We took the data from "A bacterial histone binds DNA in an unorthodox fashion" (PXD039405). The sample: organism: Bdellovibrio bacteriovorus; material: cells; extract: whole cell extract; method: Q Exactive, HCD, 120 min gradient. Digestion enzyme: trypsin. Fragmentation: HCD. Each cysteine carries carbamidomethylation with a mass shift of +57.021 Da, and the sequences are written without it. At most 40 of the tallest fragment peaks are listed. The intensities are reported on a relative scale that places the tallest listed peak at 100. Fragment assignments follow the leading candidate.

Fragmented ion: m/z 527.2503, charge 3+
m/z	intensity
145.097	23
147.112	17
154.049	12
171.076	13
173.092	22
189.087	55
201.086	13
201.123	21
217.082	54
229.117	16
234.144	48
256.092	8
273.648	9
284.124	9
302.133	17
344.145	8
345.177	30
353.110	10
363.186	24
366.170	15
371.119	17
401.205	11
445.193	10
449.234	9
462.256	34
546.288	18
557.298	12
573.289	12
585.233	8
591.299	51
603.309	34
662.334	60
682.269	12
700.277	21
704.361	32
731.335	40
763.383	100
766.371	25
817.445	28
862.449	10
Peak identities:
- y1 +K, 147.112
- y2 +S, 234.144
- y3 +E, 363.186
- y4 +V, 462.256
- y5 +E, 591.299
- y6 +A, 662.334
- y7 +T, 763.383
- y8 +V, 862.449
- b2 +SE, 217.082
- b4 +LD, 445.193
- y3-H2O, 345.177
- y3-H2O²⁺, 173.092
- y5-H2O, 573.289
- b7-H2O, 700.277
- a2, 189.087
- int. AE, 201.086
- int. TV, 201.123
- int. LD, 229.117
- int. TAE-H2O, 284.124
- int. TAE, 302.133
- int. LDN(+0.98), 344.145
- int. VTAE, 401.205
Candidates:
- SELDN(+0.98)GTVTAEVESK, probability 95%
Modifications: deamidation on N5; Theoretical neutral mass: 1578.7261 Da; Precursor mass error: +1.9 ppm; Share of listed intensity explained: 66%; Cleavages seen: 10 of 14; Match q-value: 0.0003; Organism: Bdellovibrio bacteriovorus